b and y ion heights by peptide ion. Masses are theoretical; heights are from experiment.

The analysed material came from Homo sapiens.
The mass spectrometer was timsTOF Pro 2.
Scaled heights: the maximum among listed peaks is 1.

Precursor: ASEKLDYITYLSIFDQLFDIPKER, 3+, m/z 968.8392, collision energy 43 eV
```
321.7003 | 0.43 = y5(2+)
416.2140 | 0.32 = b4
452.7480 | 0.83 = y7(2+)
509.2900 | 0.21 = y8(2+)
511.2637 | 0.33 = b9(2+)
529.2980 | 0.36 = b5
529.3093 | 0.57 = y4
573.3193 | 1.00 = y9(2+)
592.7953 | 0.35 = b10(2+)
630.8328 | 0.33 = y10(2+)
642.3933 | 0.54 = y5
644.3250 | 0.58 = b6
649.3373 | 0.44 = b11(2+)
692.8534 | 0.21 = b12(2+)
704.3670 | 0.09 = y11(2+)
757.4203 | 0.20 = y6
760.9090 | 0.56 = y12(2+)
804.4250 | 0.25 = y13(2+)
807.3883 | 0.11 = b7
904.4887 | 0.40 = y7
920.4724 | 0.12 = b8
993.0226 | 0.71 = y16(2+)
1017.5728 | 0.23 = y8
1021.5201 | 0.23 = b9
1131.0963 | 0.21 = y18(2+)
1132.0621 | 0.20 = b19(2+)
1145.6313 | 0.64 = y9
1184.5834 | 0.11 = b10
1188.6041 | 0.21 = b20(2+)
1188.6097 | 0.25 = y19(2+)
1245.1517 | 0.10 = y20(2+)
1260.6583 | 0.54 = y10
1297.6675 | 0.11 = b11
1365.6992 | 0.29 = b23(2+)
1384.6995 | 0.21 = b12
1407.7267 | 0.24 = y11
1497.7836 | 0.09 = b13
1644.8519 | 0.10 = b14
```

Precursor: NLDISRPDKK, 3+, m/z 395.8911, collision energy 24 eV
```
275.2078 | 0.29 = y2
365.7140 | 0.35 = y6(2+)
390.2347 | 0.16 = y3
422.2560 | 0.26 = y7(2+)
456.2327 | 0.16 = b8(2+)
479.7694 | 1.00 = y8(2+)
487.2875 | 0.34 = y4
536.3115 | 0.19 = y9(2+)
643.3886 | 0.15 = y5
730.4206 | 0.38 = y6
796.4312 | 0.18 = b7
843.5047 | 0.19 = y7
958.5316 | 0.15 = y8
```

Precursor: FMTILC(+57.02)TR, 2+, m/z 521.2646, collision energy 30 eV
```
279.1162 | 0.05 = b2
380.1638 | 0.28 = b3
436.1973 | 0.38 = y3
549.2814 | 1.00 = y4
606.3320 | 0.19 = b5
662.3654 | 0.57 = y5
763.4131 | 0.63 = y6
894.4536 | 0.11 = y7
```

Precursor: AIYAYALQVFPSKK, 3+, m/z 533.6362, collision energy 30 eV
```
348.1918 | 0.58 = b3
419.2289 | 0.35 = b4
459.2926 | 0.90 = y4
582.2922 | 0.65 = b5
606.3610 | 0.36 = y5
705.4294 | 0.53 = y6
766.4134 | 1.00 = b7
946.5720 | 0.89 = y8
1180.6725 | 0.31 = y10
```

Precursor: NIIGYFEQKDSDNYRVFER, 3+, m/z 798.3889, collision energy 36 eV
```
398.2398 | 0.52 = b4
492.2565 | 0.71 = y7(2+)
550.2984 | 0.12 = y4
561.3031 | 0.55 = b5
593.2860 | 0.43 = y9(2+)
650.7994 | 0.50 = y10(2+)
708.3715 | 0.45 = b6
714.8469 | 0.13 = y11(2+)
778.8762 | 0.56 = y12(2+)
843.3975 | 0.15 = y13(2+)
869.4628 | 0.58 = y6
916.9318 | 0.54 = y14(2+)
998.4634 | 0.58 = y15(2+)
1026.9741 | 1.00 = y16(2+)
1083.5161 | 0.35 = y17(2+)
1208.5946 | 0.30 = b10
1524.6965 | 0.61 = b13
```

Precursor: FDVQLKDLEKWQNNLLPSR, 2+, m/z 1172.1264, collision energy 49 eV
```
359.2037 | 0.26 = y3
472.2878 | 0.51 = y4
490.2296 | 0.65 = b4
603.3137 | 0.23 = b5
699.4148 | 0.60 = y6
731.4086 | 1.00 = b6
1088.5623 | 0.26 = b9
1127.5956 | 0.79 = y9
1216.6572 | 0.51 = b10
1384.7332 | 0.23 = y11
1402.7366 | 0.70 = b11
1530.7952 | 0.23 = b12
```

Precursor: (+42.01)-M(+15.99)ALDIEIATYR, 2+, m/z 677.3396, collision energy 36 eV
```
338.1823 | 0.80 = y2
374.1744 | 0.44 = b3
439.2299 | 0.36 = y3
510.2671 | 0.90 = y4
623.3511 | 0.66 = y5
752.3937 | 0.36 = y6
865.4778 | 0.39 = y7
980.5048 | 1.00 = y8
1016.4969 | 0.64 = b9
1093.5887 | 0.73 = y9
1164.6260 | 0.39 = y10
```

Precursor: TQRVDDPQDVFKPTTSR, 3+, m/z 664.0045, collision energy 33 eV
```
281.1532 | 0.25 = y5(2+)
345.2007 | 0.16 = y6(2+)
358.1721 | 0.30 = b6(2+)
386.2146 | 0.13 = b3
406.6985 | 0.24 = b7(2+)
418.7349 | 0.05 = y7(2+)
464.2463 | 0.05 = y4
468.2691 | 0.09 = y8(2+)
470.7278 | 0.04 = b8(2+)
485.2831 | 0.10 = b4
525.7825 | 0.20 = y9(2+)
528.2413 | 1.00 = b9(2+)
561.2991 | 0.88 = y5
577.7755 | 0.32 = b10(2+)
600.3100 | 0.25 = b5
638.3383 | 0.63 = y11(2+)
651.3097 | 0.05 = b11(2+)
689.3940 | 0.24 = y6
695.8517 | 0.10 = y12(2+)
715.3369 | 0.50 = b6
715.3572 | 0.37 = b12(2+)
812.3897 | 0.12 = b7
836.4625 | 0.22 = y7
935.5309 | 0.05 = y8
940.4483 | 0.22 = b8
1050.5579 | 0.09 = y9
1055.4752 | 0.09 = b9
1154.5437 | 0.22 = b10
1275.6692 | 0.11 = y11
1301.6121 | 0.28 = b11
1429.7070 | 0.09 = b12
```

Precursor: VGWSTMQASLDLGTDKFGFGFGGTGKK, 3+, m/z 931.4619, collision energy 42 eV
```
332.2292 | 0.20 = y3
343.1765 | 0.58 = b3
430.2085 | 0.41 = b4
490.2984 | 0.48 = y5
531.2562 | 0.09 = b5
547.3198 | 0.36 = y6
551.7877 | 0.36 = y11(2+)
615.8351 | 1.00 = y12(2+)
662.2966 | 0.09 = b6
673.3486 | 0.11 = y13(2+)
694.3882 | 0.48 = y7
723.8724 | 0.41 = y14(2+)
751.4097 | 0.34 = y8
752.3832 | 0.37 = y15(2+)
790.3552 | 0.43 = b7
808.9252 | 0.19 = y16(2+)
861.3923 | 0.09 = b8
866.4387 | 0.19 = y17(2+)
898.4781 | 0.22 = y9
919.4431 | 0.55 = b17(2+)
922.9807 | 0.19 = y18(2+)
948.4244 | 0.40 = b9
955.4996 | 0.19 = y10
966.4967 | 0.10 = y19(2+)
1002.0153 | 0.69 = y20(2+)
1066.0446 | 0.48 = y21(2+)
1102.5680 | 0.09 = y11
1131.5648 | 0.87 = y22(2+)
1152.0437 | 0.20 = b22(2+)
1176.5354 | 0.19 = b11
1182.0886 | 0.61 = y23(2+)
1225.6046 | 0.48 = y24(2+)
1289.6195 | 0.14 = b12
1347.1550 | 0.13 = y26(2+)
1503.7590 | 0.21 = y15
1562.7156 | 0.09 = b15
1616.8431 | 0.10 = y16
```

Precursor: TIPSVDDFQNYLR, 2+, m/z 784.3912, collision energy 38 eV
```
451.2664 | 0.49 = y3
498.2922 | 1.00 = b5
565.3093 | 0.49 = y4
693.3679 | 0.53 = y5
840.4363 | 0.88 = y6
875.4146 | 0.24 = b8
955.4632 | 0.53 = y7
1070.4901 | 0.96 = y8
1169.5586 | 0.59 = y9
1256.5906 | 0.63 = y10
1353.6433 | 0.24 = y11
```

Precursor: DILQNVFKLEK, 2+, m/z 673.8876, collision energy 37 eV
```
229.1183 | 0.70 = b2
276.1554 | 0.31 = y2
342.2024 | 0.51 = b3
389.2395 | 0.34 = y3
517.3344 | 0.45 = y4
584.3038 | 0.29 = b5
664.4028 | 1.00 = y5
683.3723 | 0.57 = b6
763.4713 | 0.31 = y6
830.4407 | 0.30 = b7
877.5142 | 0.34 = y7
958.5356 | 0.07 = b8
1005.5728 | 0.15 = y8
1071.6198 | 0.35 = b9
1118.6569 | 0.17 = y9
```